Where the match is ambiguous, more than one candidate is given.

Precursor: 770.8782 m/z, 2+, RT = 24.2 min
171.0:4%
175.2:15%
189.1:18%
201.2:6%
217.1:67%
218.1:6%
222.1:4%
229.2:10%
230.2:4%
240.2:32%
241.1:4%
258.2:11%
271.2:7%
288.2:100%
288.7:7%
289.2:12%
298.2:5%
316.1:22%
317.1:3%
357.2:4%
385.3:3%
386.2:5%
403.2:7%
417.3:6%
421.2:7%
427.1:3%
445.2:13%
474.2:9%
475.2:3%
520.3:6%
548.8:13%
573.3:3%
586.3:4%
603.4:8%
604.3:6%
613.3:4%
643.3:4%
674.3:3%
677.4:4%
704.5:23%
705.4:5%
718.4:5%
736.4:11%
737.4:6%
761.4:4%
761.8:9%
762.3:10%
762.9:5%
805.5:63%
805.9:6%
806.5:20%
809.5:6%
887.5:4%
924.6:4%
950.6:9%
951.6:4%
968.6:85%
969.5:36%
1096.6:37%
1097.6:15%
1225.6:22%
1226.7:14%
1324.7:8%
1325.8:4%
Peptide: SEVEKYTTEADLR
Probability correct: 0.99
Modified residues: none; Formula: C65H105N17O26; Precursor mass error: +0.1 ppm; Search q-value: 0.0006; Protein: Uncharacterized protein (CHLRE_12g493950v5, A8JDP6); Protein positions: 98-110; Protein's organism: Chlamydomonas reinhardtii; Precursor neutral mass: 1539.742 Da; Residues the ladder does not order: S1-E2, A10-L12
Ions assigned: 175.2 (y1), 189.1 (a2), 217.1 (b2), 271.2 (y2-NH3), 288.2 (y2 or a3), 298.2 (b3-H2O), 316.1 (b3), 385.3 (y3-H2O), 386.2 (y3-NH3), 417.3 (a4), 427.1 (b4-H2O), 445.2 (b4), 474.2 (y4), 475.2 (y4 13C), 548.8 (y9²⁺), 573.3 (b5), 586.3 (y5-NH3), 603.4 (y5), 613.3 (y10²⁺), 704.5 (y6), 705.4 (y6 13C), 718.4 (b6-H2O), 736.4 (b6), 737.4 (b6 13C), 761.8 (parent-H2O²⁺), 805.5 (y7), 809.5 (a7), 950.6 (y8-H2O), 968.6 (y8), 969.5 (y8 13C), 1096.6 (y9), 1097.6 (y9 13C), 1225.6 (y10), 1226.7 (y10 13C), 1324.7 (y11), 1325.8 (y11 13C)

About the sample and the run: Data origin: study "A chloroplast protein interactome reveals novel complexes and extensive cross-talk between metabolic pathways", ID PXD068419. The sample was obtained from Chlamydomonas reinhardtii. Conditions of this sample: material: cells; genotype: expressing Venus-3xFLAG-tagged chloroplast protein; treatment: anti-FLAG affinity purification; medium: TP medium, air bubbling, 150 umol photons m-2 s-1 light; extract: FLAG pull-down eluate, in-gel tryptic digest. For digestion, trypsin was used. The data come from Orbitrap Fusion Lumos. Fragment masses are of low resolution, good to about 0.5 m/z.